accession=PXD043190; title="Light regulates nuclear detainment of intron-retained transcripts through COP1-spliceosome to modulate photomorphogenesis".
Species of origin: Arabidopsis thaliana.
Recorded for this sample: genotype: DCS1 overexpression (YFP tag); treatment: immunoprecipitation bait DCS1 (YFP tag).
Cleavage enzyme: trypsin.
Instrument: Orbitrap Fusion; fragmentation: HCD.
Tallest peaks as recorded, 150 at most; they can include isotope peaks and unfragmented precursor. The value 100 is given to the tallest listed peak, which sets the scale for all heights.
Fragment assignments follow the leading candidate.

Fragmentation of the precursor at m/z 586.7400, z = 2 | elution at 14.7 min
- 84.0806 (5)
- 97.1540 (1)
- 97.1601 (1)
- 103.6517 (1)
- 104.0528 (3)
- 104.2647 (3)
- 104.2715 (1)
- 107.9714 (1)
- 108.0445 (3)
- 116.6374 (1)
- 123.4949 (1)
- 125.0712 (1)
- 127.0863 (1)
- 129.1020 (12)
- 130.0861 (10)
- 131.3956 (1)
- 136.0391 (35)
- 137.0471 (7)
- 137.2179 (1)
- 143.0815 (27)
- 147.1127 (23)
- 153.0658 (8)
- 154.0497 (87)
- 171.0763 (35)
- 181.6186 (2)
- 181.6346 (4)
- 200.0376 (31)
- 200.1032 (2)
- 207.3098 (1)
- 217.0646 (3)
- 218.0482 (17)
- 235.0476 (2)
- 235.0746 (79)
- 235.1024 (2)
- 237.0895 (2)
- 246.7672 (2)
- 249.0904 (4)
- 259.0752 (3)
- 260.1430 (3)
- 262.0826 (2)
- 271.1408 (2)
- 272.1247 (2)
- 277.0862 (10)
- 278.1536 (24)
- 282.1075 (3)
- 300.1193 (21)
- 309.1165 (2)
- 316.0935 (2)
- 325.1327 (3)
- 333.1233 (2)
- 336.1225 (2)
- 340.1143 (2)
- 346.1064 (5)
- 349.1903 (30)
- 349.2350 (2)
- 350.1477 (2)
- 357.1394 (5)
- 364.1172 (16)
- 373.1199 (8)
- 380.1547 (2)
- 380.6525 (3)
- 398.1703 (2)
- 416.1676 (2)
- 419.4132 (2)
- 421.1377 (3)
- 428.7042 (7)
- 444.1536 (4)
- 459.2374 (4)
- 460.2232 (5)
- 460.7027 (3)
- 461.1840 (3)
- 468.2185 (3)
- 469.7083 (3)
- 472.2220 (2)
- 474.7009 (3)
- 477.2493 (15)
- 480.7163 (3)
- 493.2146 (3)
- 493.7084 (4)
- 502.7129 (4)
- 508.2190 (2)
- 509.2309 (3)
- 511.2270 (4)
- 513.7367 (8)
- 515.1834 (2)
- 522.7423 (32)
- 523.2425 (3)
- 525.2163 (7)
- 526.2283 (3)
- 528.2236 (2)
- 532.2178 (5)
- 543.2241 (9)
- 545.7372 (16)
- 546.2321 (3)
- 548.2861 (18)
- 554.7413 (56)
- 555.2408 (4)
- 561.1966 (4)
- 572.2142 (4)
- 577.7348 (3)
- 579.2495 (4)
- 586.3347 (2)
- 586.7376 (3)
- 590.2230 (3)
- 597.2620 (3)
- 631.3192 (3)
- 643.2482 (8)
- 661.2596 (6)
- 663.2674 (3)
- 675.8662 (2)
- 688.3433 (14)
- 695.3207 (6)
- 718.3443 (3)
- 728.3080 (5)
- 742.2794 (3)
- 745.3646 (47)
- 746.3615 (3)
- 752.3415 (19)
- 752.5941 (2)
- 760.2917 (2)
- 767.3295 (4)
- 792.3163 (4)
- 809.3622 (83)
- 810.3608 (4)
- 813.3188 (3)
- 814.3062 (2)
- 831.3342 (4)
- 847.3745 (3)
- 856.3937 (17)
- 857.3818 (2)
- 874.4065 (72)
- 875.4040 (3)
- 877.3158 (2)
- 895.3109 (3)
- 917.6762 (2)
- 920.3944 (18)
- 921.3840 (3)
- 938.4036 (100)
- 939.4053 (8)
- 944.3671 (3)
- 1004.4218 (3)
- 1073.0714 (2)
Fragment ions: 147.1127 = y1+, 278.1536 = y2+, 349.1903 = y3+, 477.2493 = y4+, 548.2861 = y5+, 695.3207 = y6+, 752.3415 = y7+, 809.3622 = y8+, 938.4036 = y9+, 469.7083 = y9++, 543.2241 = y10++, 235.0746 = b2+, 364.1172 = b3+, 421.1377 = b4+, 129.1020 = y1-H2O+, 130.0861 = y1-NH3+, 260.1430 = y2-H2O+, 459.2374 = y4-H2O+, 460.2232 = y4-NH3+, 631.3192 = y6-CH4SO+, 688.3433 = y7-CH4SO+, 745.3646 = y8-CH4SO+, 874.4065 = y9-CH4SO+, 920.3944 = y9-H2O+, 921.3840 = y9-NH3+, 460.7027 = y9-H2O++, 511.2270 = y10-CH4SO++, 171.0763 = b2-CH4SO+, 217.0646 = b2-H2O+, 300.1193 = b3-CH4SO+, 346.1064 = b3-H2O+, 357.1394 = b4-CH4SO+, 561.1966 = b6-CH4SO+, 760.2917 = b8-CH4SO+, 831.3342 = b9-CH4SO+, 877.3158 = b9-H2O+, 336.1225 = a3+, 554.7413 = p-CH4SO++, 577.7348 = p-H2O++, 586.7376 = p++, 271.1408 = AQA internal, 333.1233 = GGM(+15.99)A internal, 84.0806 = imm. K-NH3, 104.0528 = imm. M, 555.2408 = p-CH4SO++ isotope, 746.3615 = y8-CH4SO+ isotope, 810.3608 = y8+ isotope, 875.4040 = y9-CH4SO+ isotope, 939.4053 = y9+ isotope
Proposed peptides:
1. SM(+15.99)EGGM(+15.99)AQAMK: almost certain
PTMs: oxidation on M2 and oxidation on M6
Formula: C44H77N13O18S3
Theoretical neutral mass: 1171.4672 Da
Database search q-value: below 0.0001
Measured neutral mass: 1171.465 Da